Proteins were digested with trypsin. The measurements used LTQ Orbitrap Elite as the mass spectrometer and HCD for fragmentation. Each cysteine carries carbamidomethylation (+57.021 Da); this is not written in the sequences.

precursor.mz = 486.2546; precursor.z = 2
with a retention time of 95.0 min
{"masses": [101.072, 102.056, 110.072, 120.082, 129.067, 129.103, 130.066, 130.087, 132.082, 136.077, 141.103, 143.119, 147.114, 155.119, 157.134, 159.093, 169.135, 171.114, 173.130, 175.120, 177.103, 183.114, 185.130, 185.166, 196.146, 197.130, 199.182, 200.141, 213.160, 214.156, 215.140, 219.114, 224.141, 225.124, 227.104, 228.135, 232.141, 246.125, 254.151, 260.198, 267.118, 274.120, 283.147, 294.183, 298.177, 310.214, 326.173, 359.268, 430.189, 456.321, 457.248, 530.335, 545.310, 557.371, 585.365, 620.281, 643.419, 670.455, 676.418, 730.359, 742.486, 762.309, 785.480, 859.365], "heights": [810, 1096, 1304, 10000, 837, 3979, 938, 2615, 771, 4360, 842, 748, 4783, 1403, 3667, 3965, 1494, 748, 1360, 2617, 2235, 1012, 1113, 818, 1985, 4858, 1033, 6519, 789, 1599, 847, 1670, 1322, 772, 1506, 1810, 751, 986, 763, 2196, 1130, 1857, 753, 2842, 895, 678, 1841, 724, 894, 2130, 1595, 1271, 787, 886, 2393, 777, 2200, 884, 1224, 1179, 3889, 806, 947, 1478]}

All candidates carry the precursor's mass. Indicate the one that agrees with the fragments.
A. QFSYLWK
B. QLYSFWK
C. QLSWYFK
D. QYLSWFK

Option C, QLSWYFK. Match counts for b and y ions: 1 for A, 2 for B, 4 for C and 2 for D.

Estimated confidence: probable, 95%
Matched peaks: 101.072 is a1, 120.082 is Imm-F, 129.103 is y1-H2O, 130.087 is y1-NH3, 136.077 is Imm-Y, 147.114 is y1, 159.093 is Imm-W, 214.156 is a2, 224.141 is b2-H2O, 225.124 is b2-NH3, 294.183 is y2, 457.248 is y3, 730.359 is y5